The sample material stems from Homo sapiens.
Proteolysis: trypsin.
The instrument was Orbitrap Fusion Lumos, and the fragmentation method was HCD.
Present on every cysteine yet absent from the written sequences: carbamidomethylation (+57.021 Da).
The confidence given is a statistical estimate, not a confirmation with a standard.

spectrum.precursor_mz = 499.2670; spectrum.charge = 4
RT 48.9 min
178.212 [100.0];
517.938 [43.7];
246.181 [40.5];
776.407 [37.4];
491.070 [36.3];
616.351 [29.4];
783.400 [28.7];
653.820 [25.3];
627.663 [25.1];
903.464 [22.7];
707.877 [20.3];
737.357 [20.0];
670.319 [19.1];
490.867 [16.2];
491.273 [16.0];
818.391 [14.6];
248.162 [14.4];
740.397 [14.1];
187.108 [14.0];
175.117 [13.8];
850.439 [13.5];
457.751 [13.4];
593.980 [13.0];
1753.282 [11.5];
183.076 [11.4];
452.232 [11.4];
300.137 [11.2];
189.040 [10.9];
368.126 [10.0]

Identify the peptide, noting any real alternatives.
LTDIHGNVLQYHK(gg)DVK [99%]

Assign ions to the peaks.
y_12+++ (517.938), y_2 (246.181), y_12++ (776.407), y_15+++ (627.663), y_6 (903.464), y_11++ (707.877), y_5 (740.397), b_8 (850.439), y_14+++ (593.980), y_6++ (452.232)

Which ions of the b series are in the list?
b8.

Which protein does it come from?
3'(2'),5'-bisphosphate nucleotidase 1 (BPNT1, O95861), residues 262 to 277.

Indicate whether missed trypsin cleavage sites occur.
Count: 0.

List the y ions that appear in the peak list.
y2, y5, y6, y11, y12, y14 and y15.